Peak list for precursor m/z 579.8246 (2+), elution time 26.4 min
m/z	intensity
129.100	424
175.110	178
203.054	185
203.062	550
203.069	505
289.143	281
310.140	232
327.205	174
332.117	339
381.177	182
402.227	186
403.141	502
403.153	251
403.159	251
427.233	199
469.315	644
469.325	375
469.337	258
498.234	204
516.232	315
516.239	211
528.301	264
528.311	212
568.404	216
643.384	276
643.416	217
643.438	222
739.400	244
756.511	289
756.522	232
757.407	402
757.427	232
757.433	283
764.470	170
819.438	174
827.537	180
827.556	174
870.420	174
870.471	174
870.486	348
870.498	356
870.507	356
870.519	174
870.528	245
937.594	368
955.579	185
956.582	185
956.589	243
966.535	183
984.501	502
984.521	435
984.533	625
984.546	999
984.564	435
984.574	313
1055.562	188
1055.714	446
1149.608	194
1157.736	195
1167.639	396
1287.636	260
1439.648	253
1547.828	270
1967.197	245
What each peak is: b10 984.533, b2 203.069, b4 403.141, b7 757.407, b8 870.498, b3 332.117, b5 516.232, y8 756.511, y4 289.143, b7-H2O 739.400, y7 643.416, b5-H2O 498.234, b8-NH3 2+ 427.233, y5 402.227, y10 956.582, b10-H2O 966.535, y9 827.537, y2 175.110, internal LGGV 327.205
Proposed sequence: SDEALKILGGVG
Confidence in the match: near certain, 99%
PTMs: none | Chemical formula: C50H87N13O18 | Precursor mass error: +4.7 ppm | Share of listed intensity explained: 29% | Cleavages seen: 7 of 11 | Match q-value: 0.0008 | Taxon: Homo sapiens | Observed mass: 1157.635 Da

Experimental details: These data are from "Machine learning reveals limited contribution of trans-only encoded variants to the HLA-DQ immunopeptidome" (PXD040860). Derived from Homo sapiens. A protease was not used on the sample before the peptides were measured. MS used: TripleTOF 5600.